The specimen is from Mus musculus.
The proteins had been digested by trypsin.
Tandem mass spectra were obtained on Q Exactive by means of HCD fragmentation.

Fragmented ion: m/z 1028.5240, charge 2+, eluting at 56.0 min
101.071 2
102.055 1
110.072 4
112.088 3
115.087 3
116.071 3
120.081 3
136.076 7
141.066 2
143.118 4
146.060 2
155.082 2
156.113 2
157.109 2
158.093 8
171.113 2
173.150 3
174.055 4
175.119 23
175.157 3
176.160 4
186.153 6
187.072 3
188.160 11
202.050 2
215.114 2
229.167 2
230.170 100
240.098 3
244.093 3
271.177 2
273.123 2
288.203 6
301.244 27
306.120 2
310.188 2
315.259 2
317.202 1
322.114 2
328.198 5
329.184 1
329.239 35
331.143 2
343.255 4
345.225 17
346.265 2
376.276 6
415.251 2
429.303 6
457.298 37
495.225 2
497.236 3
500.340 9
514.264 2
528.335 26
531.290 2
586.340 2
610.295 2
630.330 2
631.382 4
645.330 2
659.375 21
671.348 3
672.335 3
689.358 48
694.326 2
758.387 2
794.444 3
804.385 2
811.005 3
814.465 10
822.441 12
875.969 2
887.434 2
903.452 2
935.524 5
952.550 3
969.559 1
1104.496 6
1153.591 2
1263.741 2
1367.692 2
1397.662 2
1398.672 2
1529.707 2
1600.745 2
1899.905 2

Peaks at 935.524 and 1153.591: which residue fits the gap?
The two peaks differ by 218.067; this matches tryptophan (W) with dioxidation, residue mass 218.069.

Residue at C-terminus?
R (arginine).

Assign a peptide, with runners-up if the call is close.
[TMT6plex]-VQAMYIW[Dioxidation]VDGTGEGLR (90%)

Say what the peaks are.
175.119 [y1]; 288.203 [y2]; 345.225 [y3]; 531.290 [y5]; 689.358 [y7]; 804.385 [y8]; 903.452 [y9]; 1397.662 [y12]; 329.239 [b1]; 457.298 [b2]; 528.335 [b3]; 659.375 [b4]; 822.441 [b5]; 935.524 [b6]; 1153.591 [b7]; 1367.692 [b9]; 157.109 [y1-H2O]; 158.093 [y1-NH3]; 271.177 [y2-NH3]; 328.198 [y3-NH3]; 514.264 [y5-NH3]; 671.348 [y7-H2O]; 672.335 [y7-NH3]; 1104.496 [y10-NH3]; 301.244 [a1]; 429.303 [a2]; 500.340 [a3]; 631.382 [a4]; 794.444 [a5]; 143.118 [internal GL-CO]; 171.113 [internal GL]; 187.072 [internal GE]; 244.093 [internal GEG]; 331.143 [internal QAM]; 495.225 [internal YIW[Dioxidation]]; 101.071 [imm Q]; 102.055 [imm E]; 112.088 [imm R-NH3]; 136.076 [imm Y]; 230.170 [tag ion]; 1398.672 [y12 isotope]

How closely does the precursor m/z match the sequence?
Error in ppm: +1.8 (calculated m/z 1028.5222).

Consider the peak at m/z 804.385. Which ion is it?
The ion y8 accounts for m/z 804.385: the last 8 residues (DGTGEGLR), charge 1+.

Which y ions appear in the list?
y1, y2, y3, y5, y7, y8, y9 and y12.

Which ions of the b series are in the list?
b1, b2, b3, b4, b5, b6, b7 and b9.